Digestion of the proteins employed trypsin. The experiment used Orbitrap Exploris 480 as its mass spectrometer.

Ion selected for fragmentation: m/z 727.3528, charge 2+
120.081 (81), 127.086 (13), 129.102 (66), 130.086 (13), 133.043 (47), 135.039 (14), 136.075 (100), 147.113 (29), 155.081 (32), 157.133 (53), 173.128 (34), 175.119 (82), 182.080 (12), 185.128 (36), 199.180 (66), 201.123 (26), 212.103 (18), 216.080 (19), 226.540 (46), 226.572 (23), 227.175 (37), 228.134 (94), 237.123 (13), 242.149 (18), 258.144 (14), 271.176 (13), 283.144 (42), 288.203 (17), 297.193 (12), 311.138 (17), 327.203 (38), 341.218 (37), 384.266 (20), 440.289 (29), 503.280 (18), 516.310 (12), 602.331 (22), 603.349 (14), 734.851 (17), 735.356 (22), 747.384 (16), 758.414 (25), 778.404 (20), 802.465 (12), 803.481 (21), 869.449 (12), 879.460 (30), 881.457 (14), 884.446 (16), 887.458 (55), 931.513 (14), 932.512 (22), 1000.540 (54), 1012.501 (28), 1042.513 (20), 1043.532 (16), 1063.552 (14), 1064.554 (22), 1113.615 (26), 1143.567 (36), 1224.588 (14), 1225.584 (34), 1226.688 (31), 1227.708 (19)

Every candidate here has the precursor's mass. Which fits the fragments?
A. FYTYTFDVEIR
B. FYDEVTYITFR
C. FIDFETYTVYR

Answer: A

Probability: 0.99
Identified fragments: y_1 at 175.119, y_2 at 288.203, y_4 at 516.310, y_6 at 778.404, y_7 at 879.460, y_8 at 1042.513, y_9 at 1143.567, b_2 at 311.138, y_2-NH3 at 271.176, a_2 at 283.144, Imm-F at 120.081, Imm-Y at 136.075
Probably mixed in: VQLLIEAAVENVR, charge 2, m/z 727.42; its peaks: b_2 at 228.134, b_3 at 341.218, y_7 at 758.414, y_8 at 887.458, y_9 at 1000.540